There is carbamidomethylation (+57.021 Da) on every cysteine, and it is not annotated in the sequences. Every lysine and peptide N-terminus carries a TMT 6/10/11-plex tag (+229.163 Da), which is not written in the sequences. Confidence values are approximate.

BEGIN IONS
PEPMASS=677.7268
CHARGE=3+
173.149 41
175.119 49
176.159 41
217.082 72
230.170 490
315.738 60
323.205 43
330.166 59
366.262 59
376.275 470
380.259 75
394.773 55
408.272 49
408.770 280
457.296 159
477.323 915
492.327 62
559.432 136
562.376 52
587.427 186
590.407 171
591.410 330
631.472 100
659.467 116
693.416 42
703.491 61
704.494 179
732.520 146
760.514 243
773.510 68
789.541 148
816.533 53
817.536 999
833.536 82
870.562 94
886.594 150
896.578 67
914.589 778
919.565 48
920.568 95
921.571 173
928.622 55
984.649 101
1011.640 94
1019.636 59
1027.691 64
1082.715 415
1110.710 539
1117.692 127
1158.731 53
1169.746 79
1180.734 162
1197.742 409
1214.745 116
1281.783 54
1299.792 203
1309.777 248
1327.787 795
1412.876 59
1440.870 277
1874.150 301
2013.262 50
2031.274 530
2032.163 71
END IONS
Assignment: VKEIVMVTQGPSER, fairly high, 90%
Mods: only the fixed ones
Chemical formula: C83[13C]8H157N21[15N]2O26S
Error: -0.7 ppm
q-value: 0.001
Source protein: Liprin-beta-2 (PPFIBP2, Q8ND30)
Residues: 313-326
Precursor neutral mass: 2030.159 Da
Ion assignments: y(1) = 175.119; cleaved tag = 230.170; b(3)^2 = 408.272; b(4) = 928.622; b(5) = 1027.691; b(6) = 1158.731

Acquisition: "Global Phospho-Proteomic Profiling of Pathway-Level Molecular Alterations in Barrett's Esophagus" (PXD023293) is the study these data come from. organism=Homo sapiens. The sample: material: esophageal biopsy; multiplexed: Barrett's esophagus, paired adjacent normal and non-Barrett's control biopsies. Peptides were produced with trypsin as the protease. Spectra were acquired on Q Exactive HF-X. Multiply charged fragments may be listed at their singly charged m/z, since the data were charge-deconvoluted.